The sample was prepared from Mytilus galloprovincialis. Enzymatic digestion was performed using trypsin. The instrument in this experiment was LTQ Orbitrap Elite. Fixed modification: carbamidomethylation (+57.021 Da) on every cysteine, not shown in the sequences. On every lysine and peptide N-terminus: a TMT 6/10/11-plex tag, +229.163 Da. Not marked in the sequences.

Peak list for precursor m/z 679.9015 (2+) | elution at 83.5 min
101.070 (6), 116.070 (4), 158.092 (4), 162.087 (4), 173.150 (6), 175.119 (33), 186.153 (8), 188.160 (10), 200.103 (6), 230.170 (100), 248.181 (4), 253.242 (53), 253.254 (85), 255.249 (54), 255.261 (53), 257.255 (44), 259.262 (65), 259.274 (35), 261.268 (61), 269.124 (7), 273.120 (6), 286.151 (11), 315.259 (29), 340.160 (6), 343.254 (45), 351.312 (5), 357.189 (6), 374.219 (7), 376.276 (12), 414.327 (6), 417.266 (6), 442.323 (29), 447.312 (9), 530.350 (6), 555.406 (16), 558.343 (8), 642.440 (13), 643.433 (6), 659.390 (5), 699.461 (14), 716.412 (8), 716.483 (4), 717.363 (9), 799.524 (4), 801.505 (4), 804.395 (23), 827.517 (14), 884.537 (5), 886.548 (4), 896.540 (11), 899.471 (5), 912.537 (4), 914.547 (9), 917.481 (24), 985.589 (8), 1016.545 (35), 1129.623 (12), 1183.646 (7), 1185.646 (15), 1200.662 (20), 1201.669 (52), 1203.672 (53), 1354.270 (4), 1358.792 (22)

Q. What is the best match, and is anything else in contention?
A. LVLSGQSAAQR (prob. 99%)

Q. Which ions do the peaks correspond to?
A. 230.170 (whole tag), 343.254 (b1), 1016.545 (y10), 175.119 (y1), 442.323 (b2), 315.259 (a1), 917.481 (y9), 804.395 (y8), 1358.792 (precursor), 555.406 (b3), 699.461 (b5), 827.517 (b6), 642.440 (b4), 286.151 (y2-NH3), 896.540 (b7-H2O), 914.547 (b7), 717.363 (y7), 985.589 (b8), 374.219 (y3), 101.070 (immonium Q), 357.189 (y3-NH3), 414.327 (a2), 273.120 (internal-SGQ), 899.471 (y9-H2O), 799.524 (a6), 158.092 (y1-NH3)

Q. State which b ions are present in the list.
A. b1, b2, b3, b4, b5, b6, b7 and b8.

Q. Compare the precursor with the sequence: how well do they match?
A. The m/z should be 679.9013 in theory, so the error is +0.3 ppm.